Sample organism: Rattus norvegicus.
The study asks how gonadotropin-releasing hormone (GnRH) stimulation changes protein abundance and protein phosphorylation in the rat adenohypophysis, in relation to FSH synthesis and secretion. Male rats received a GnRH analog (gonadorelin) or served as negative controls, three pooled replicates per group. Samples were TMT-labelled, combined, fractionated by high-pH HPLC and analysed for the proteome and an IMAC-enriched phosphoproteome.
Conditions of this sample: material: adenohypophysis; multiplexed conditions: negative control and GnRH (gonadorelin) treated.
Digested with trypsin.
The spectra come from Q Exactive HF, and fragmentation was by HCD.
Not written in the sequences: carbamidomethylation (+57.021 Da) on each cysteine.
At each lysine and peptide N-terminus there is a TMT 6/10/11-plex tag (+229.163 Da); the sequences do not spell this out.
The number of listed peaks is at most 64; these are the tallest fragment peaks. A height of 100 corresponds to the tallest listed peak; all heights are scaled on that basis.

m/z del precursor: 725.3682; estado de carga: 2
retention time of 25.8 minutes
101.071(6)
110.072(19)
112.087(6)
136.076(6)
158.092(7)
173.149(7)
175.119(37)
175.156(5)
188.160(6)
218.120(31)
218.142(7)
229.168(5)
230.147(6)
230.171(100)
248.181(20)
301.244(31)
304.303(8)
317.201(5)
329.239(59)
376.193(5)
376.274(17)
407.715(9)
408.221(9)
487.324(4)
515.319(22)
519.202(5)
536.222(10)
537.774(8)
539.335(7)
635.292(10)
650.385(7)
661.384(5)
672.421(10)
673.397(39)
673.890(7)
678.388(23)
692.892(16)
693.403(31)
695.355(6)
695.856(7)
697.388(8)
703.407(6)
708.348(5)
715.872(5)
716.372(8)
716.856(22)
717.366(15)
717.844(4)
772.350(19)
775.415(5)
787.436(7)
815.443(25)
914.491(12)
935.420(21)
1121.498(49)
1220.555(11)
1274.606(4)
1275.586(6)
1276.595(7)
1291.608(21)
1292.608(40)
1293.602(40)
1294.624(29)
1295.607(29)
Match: VWYHVCSNR (0.99)
Elemental formula: C62[13C]4H97N18[15N]O16S
Mass error: +2.2 ppm
Intensity explained: 51%
Cleavages seen: 7 of 8
Source protein: ATP-dependent RNA helicase DDX1 (Ddx1, Q641Y8)
Species: Rattus norvegicus
Observed mass: 1448.722 Da
Peak annotations: H immonium 110.072; R-NH3 immonium 112.087; Y immonium 136.076; y1-NH3 158.092; y1 175.119; whole tag 230.171; a1 301.244; b1 329.239; y3 376.193; b4++ 408.221; a2 487.324; b2 515.319; y4-NH3 519.202; y4 536.222; b6++ 537.774; y5 635.292; a3 650.385; b3 678.388; precursor-H2O++ 716.372; precursor-NH3++ 716.856; y6 772.350; b4 815.443; b5 914.491; y7 935.420; y8 1121.498